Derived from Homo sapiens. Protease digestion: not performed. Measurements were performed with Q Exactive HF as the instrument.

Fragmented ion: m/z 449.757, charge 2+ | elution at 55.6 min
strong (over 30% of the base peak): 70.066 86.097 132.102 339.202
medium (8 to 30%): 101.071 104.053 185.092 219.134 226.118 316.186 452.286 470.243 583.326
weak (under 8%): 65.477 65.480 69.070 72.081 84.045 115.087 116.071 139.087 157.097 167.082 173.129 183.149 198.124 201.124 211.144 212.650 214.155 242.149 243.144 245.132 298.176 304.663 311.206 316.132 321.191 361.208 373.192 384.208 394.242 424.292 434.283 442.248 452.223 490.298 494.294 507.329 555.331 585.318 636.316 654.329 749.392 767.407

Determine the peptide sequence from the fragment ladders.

Precursor m/z = 449.757, charge = 2+, neutral mass = 897.499 Da.

Take water plus a proton (19.018) as the start and read the y series from the C-terminus:
y1 132.102: +113.084 = L/I
y2 219.134: +87.032 = S
y3 316.186: +97.052 = P
Intact peptide (MH+) less the final y ion: 582.32 = a gap (residues unknown)

b ladder as read from the N-terminus, with a proton (1.007) as the base:
b2 211.144: +210.137 = maybe L/I + P; order not shown
b3 339.202: +128.058 = Q
b4 452.286: +113.084 = L/I
b5 583.326: +131.040 = M
b7 767.407: +184.081 = maybe P + S; order not shown
MH+ - H2O - last b ion: 113.09 = L/I

The steps fix {210.137}QLMPSL, where a mass stands for residues that they leave open. L is written for L/I.

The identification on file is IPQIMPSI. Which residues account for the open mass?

210.137 Da is IP, whose residues add up to 210.137.
The peptide's calculated mass is 897.499 Da.

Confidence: 0.98
Matched peaks: 70.066 = immonium P | 84.045 = immonium Q-NH3 | 86.097 = immonium L/I | 101.071 = immonium Q | 104.053 = immonium M | 132.102 = y1 | 157.097 = internal PS-CO | 167.082 = internal PS-H2O | 183.149 = a2 | 185.092 = internal PS | 198.124 = internal PQ-CO | 201.124 = y2-H2O | 211.144 = b2 | 214.155 = internal QI-CO | 219.134 = y2 | 226.118 = internal PQ | 242.149 = internal QI | 245.132 = internal IM | 298.176 = y3-H2O | 311.206 = a3 | 316.132 = internal MPS | 316.186 = y3 | 321.191 = b3-H2O | 339.202 = b3 | 373.192 = internal QIM | 424.292 = a4 | 452.286 = b4 | 470.243 = internal PQIM | 555.331 = a5 | 583.326 = b5 | 654.329 = internal PQIMPS | 767.407 = b7